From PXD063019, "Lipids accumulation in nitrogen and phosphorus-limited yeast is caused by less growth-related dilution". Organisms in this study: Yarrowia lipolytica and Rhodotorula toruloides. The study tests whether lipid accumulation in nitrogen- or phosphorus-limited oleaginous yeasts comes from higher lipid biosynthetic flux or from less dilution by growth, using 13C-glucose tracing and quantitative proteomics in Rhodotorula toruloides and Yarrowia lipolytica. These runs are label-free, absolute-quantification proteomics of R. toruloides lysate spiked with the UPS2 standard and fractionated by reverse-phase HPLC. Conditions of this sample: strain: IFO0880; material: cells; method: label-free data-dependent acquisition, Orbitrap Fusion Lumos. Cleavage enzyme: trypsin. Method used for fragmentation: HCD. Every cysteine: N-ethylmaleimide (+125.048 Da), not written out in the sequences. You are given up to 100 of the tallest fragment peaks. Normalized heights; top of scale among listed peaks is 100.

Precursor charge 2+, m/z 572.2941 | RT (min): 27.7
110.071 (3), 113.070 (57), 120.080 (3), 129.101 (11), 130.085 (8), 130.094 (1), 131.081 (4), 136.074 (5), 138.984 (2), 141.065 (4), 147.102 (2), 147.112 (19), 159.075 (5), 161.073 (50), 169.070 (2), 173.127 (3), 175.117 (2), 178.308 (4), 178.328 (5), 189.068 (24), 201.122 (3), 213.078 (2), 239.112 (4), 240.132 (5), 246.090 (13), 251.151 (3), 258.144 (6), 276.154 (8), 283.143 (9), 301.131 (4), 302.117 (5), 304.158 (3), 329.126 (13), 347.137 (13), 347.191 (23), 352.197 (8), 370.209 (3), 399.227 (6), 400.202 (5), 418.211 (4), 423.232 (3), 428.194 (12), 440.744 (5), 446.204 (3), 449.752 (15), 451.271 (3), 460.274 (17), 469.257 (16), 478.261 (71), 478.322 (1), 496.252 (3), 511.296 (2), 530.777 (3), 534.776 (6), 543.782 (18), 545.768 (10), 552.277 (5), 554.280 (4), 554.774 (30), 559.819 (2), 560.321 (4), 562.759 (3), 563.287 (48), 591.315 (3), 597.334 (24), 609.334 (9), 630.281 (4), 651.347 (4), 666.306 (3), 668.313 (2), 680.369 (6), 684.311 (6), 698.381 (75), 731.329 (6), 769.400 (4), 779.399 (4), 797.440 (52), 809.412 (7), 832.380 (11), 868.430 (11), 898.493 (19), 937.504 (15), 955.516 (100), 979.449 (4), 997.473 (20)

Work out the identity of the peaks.
955.516 = y9; 698.381 = y6; 478.261 = y9++; 797.440 = y7; 161.073 = a2; 563.287 = precursor-H2O++; 597.334 = y5; 189.068 = b2; 347.191 = y3; 997.473 = b10; 147.112 = y1; 898.493 = y8; 543.782 = y10++; 460.274 = y4; 469.257 = y9-H2O++; 937.504 = y9-H2O; 449.752 = y8++; 329.126 = b4-H2O; 347.137 = b4; 246.090 = b3; 428.194 = b5-H2O; 868.430 = b9; 129.101 = y1-H2O; 276.154 = y2; 352.197 = internal-THI; 130.085 = y1-NH3; 684.311 = b7; 399.227 = y7++; 680.369 = y6-H2O; 258.144 = y2-H2O; 534.776 = y10-H2O++; 159.075 = internal-GT; 440.744 = y8-H2O++; 239.112 = internal-TH; 418.211 = a5; 131.081 = internal-GT-CO; 141.065 = internal-GT-H2O; 446.204 = b5; 173.127 = internal-TV-CO; 423.232 = internal-THIA; 251.151 = internal-HI; 110.071 = imm. H; 201.122 = internal-TV

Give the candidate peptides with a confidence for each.
GMGTVTHIAEK
Conf.: firm

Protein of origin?
V-type proton ATPase catalytic subunit A (FGENESH: predicted gene_7.230, A0A0K3CE16, Rhodotorula toruloides), residues 177 to 187; it is shared, with other genes numbering 2.

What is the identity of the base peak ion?
mz=955.516; ion=y9; description=the last 9 residues (GTVTHIAEK), charge 1+

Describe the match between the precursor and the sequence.
Taking 572.2950 as the calculated m/z, the error equals -1.5 ppm.